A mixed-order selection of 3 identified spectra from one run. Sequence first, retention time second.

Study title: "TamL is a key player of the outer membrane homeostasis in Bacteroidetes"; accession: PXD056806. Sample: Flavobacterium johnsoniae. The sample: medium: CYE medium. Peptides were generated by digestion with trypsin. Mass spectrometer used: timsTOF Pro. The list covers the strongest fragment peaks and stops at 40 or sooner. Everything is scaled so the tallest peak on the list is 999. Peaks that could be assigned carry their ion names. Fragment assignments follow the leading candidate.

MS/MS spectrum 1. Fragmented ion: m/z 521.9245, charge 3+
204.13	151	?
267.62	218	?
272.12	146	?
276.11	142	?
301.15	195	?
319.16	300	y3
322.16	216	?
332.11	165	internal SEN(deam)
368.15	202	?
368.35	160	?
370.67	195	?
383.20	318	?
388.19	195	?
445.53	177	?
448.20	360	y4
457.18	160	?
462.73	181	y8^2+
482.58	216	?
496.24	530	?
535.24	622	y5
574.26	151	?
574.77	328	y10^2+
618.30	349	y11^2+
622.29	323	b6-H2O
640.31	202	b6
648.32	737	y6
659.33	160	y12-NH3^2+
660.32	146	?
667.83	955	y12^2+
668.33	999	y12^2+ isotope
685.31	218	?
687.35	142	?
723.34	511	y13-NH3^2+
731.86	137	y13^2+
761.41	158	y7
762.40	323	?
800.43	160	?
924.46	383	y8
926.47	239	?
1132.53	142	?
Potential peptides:
- TQVSSHYIISEN(deam)GK, fairly high
Retention time: 27.6 min

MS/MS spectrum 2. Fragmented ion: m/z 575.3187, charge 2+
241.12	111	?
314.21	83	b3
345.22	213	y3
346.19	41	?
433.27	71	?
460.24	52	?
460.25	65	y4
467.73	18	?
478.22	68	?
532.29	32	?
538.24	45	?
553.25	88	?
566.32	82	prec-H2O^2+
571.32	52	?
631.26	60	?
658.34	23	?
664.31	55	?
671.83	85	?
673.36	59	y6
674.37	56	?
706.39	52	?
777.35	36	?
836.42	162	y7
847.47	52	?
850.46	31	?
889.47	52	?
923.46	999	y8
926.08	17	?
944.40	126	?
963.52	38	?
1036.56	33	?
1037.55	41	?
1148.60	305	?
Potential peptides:
- IISYNVN(deam)GIR, high
Retention time: 46.0 min

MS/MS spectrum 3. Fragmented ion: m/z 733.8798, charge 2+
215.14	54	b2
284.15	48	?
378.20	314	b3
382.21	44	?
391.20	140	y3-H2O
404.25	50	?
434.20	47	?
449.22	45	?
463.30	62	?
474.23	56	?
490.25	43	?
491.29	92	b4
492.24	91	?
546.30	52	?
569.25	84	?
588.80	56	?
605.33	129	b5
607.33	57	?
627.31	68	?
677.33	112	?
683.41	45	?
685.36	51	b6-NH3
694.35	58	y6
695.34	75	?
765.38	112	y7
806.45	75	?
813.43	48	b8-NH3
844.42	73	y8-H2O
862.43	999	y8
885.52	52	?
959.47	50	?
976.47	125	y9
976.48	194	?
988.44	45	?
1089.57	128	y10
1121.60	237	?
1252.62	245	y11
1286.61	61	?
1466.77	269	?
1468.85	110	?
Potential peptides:
- TIYLNPAGDLDFK, high
Retention time: 72.5 min